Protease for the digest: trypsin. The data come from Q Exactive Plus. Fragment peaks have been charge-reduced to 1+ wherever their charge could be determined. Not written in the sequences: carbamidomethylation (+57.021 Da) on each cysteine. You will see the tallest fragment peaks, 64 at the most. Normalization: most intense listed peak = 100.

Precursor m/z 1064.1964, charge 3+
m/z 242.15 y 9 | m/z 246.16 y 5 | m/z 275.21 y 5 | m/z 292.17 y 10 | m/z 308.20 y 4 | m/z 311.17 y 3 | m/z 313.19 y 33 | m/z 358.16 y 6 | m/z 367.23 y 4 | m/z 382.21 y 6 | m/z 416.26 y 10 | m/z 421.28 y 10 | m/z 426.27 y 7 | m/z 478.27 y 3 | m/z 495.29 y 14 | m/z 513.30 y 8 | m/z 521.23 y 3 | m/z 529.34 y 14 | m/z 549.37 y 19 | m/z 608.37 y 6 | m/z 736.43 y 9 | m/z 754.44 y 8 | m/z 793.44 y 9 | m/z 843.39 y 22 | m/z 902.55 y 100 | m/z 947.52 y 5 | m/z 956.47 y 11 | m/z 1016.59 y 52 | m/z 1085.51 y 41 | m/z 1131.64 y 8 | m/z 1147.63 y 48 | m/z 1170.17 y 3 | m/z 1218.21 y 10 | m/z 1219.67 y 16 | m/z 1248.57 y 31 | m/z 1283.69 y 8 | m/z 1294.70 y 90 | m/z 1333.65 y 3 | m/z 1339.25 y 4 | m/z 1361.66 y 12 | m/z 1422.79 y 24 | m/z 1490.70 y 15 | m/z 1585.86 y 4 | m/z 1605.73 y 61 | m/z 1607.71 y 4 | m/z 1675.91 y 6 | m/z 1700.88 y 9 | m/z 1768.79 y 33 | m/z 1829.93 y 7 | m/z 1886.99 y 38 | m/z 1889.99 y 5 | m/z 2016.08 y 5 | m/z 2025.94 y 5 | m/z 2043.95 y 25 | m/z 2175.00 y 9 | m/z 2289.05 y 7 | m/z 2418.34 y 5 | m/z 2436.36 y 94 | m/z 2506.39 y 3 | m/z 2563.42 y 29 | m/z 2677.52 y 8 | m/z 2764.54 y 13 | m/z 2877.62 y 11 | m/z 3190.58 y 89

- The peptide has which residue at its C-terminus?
  Arginine, R.

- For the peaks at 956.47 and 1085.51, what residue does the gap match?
  That is a gap of 129.04, so it matches glutamate (E) (residue mass 129.04).

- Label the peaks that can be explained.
  246.16 (y2 +AR); 416.26 (y4 +GI); 529.34 (y5 +L); 902.55 (y8 +PYI); 1016.59 (y9 +N); 1147.63 (y10 +M); 1294.70 (y11 +F); 1422.79 (y12 +K); 1585.86 (y13 +Y); 793.44 (y13²⁺); 1700.88 (y14 +D); 1829.93 (y15 +E); 843.39 (b7); 956.47 (b8 +L); 1085.51 (b9 +E); 1248.57 (b10 +Y); 1361.66 (b11 +L); 1490.70 (b12 +E); 1605.73 (b13 +D); 1768.79 (b14 +Y); 2043.95 (b16 +KF); 2175.00 (b17 +M); 2289.05 (b18 +N); 2025.94 (b16-H2O); 3190.58 (precursor); 242.15 (int GIA); 292.17 (int YK); 358.16 (int EDL); 521.23 (int DLEY)

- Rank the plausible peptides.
  IVDRDEDLEYLEDYKFMNPYILGIAR - very strong, 99%